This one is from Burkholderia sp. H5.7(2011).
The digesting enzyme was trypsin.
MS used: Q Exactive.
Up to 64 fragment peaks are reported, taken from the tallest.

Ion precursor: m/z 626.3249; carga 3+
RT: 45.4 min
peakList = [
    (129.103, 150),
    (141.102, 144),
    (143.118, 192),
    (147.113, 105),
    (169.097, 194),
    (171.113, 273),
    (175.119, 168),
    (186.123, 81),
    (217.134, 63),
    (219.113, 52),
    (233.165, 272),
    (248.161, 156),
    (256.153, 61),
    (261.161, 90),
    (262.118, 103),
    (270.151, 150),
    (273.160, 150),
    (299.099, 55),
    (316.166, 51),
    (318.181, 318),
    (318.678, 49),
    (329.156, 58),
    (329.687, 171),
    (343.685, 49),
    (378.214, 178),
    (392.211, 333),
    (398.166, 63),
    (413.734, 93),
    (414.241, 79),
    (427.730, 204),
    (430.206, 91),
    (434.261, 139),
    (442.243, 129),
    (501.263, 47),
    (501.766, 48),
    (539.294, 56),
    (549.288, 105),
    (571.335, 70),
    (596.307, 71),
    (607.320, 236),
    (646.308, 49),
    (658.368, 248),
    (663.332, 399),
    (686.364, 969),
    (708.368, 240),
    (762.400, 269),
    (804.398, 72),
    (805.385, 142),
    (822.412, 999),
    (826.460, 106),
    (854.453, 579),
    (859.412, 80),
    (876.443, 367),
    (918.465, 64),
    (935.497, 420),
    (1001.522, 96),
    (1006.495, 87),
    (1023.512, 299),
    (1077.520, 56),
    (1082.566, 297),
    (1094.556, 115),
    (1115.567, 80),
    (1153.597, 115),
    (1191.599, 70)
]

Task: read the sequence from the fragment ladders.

Neutral mass 1875.953 Da (precursor m/z 626.3249, 3+).

y ions, from the C-terminus, starting at water plus a proton (19.018):
y1 147.113: +128.095 = K
y2 248.161: +101.048 = T
y4 434.261: +186.100 = a gap that could be S + V
y5 549.288: +115.027 = D
y6 663.332: +114.044 = N
y7 762.400: +99.068 = V
y8 876.443: +114.043 = N
y9 1023.512: +147.069 = F
y10 1094.556: +71.044 = A
y11 1191.599: +97.043 = P
Between the last y ion and the whole peptide (MH+): 685.36 = an unresolved gap

b series, read from the N-terminus, beginning at a proton (1.007):
b 329.156: +328.149 = an unresolved gap
b 442.243: +113.087 = L/I
b 539.294: +97.051 = P
b 686.364: +147.070 = F
b 854.453: +168.089 = a gap that could be A + P
b 1001.522: +147.069 = F
b 1115.567: +114.045 = N

Reading, N- to C-terminus: [328.149]LPFPAFNVND[186.100]TK (unresolved stretches are given as masses). L is written for L/I.

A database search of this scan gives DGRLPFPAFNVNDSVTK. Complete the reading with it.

328.149 = DGR (calculated 328.150)
186.100 = SV (calculated 186.100)
The peptide's calculated mass is 1875.948 Da.

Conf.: 0.99
Explained peaks: {"686.364": "b6", "854.453": "b8", "663.332": "y6", "876.443": "y8", "392.211": "b7++", "1023.512": "y9", "762.400": "y7", "658.368": "a6", "427.730": "b8++", "169.097": "internal PA", "248.161": "y2", "129.103": "y1-H2O", "270.151": "b5++", "141.102": "internal PA-CO", "434.261": "y4", "442.243": "b4", "1094.556": "y10", "826.460": "a8", "147.113": "y1", "549.288": "y5", "262.118": "internal FN", "1001.522": "b9", "430.206": "internal PAFN", "1115.567": "b10", "859.412": "y8-NH3", "596.307": "y11++", "1191.599": "y11", "329.156": "b3", "539.294": "b5", "1077.520": "y10-NH3", "219.113": "internal AF", "316.166": "internal FPA", "343.685": "b6++", "646.308": "y6-NH3", "501.766": "b9++ isotope", "501.263": "b9++"}
Probably mixed in: VAFINTGFLDR, charge 2, m/z 626.84; its peaks: b2 171.113, y1 175.119, b3 318.181, y5 607.320, y6 708.368, y7 822.412, y8 935.497, y9 1082.566, y10 1153.597